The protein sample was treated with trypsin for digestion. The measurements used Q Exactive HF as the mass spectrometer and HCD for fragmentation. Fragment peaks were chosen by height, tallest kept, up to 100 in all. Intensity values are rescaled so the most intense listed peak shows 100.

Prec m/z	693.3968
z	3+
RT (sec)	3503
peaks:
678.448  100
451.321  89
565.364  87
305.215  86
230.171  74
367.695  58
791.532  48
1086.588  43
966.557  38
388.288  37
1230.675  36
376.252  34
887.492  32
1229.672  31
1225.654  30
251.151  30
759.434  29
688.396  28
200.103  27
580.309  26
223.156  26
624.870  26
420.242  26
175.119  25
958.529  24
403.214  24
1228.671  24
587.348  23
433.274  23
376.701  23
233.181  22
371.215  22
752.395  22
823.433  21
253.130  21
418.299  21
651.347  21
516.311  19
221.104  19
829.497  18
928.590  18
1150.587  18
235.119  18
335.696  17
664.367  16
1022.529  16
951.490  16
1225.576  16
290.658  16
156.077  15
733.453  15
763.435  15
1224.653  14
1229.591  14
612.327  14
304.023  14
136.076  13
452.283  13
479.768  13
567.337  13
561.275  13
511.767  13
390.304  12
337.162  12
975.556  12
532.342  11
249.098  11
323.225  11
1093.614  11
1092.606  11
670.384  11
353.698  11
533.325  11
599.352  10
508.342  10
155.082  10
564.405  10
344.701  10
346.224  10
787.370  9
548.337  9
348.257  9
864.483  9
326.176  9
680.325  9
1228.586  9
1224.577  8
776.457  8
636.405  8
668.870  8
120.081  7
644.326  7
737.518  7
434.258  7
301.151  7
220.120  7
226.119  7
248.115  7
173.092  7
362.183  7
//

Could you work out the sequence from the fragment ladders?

Neutral precursor mass: 2077.169 Da, from m/z 693.3968 at charge 3+.

y ions, from the C-terminus, starting at water plus a proton (19.018):
y1 451.321: +432.303 = K(+304.21)
y2 565.364: +114.043 = N
y3 678.448: +113.084 = L/I
y4 791.532: +113.084 = L/I
y5 928.590: +137.058 = H
From the final y ion to the whole peptide (MH+): 1149.59 = an unread stretch

Series: b; read from: N-terminus; start: a proton (1.007):
b1 376.252: +375.245 = A with the terminal +304.21
b2 433.274: +57.022 = G
b3 580.309: +147.035 = M(+15.99)
b4 651.347: +71.038 = A
b5 752.395: +101.048 = T
b6 823.433: +71.038 = A
b7 951.490: +128.057 = Q
b8 1022.529: +71.039 = A
b9 1150.587: +128.058 = Q

Result: (tmtpro)-AGM(ox)ATAQAQHLLNK(tmtpro), 2077.160 Da (calculated). The steps do not tell L from I, so the letters chosen there are not shown by the ladders.

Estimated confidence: firm, 99%
Assignments: 301.151 (internal TAQ), 305.215 (cleaved tag), 337.162 (internal AQH), 348.257 (a1), 376.252 (b1), 433.274 (b2), 451.321 (y1), 516.311 (b3-64), 548.337 (y2-17), 565.364 (y2), 580.309 (b3), 587.348 (b4-64), 644.326 (b10^2+), 651.347 (b4), 678.448 (y3), 688.396 (b5-64), 752.395 (b5), 759.434 (b6-64), 791.532 (y4), 823.433 (b6), 887.492 (b7-64), 928.590 (y5), 951.490 (b7), 958.529 (b8-64), 1022.529 (b8), 1086.588 (b9-64), 1150.587 (b9)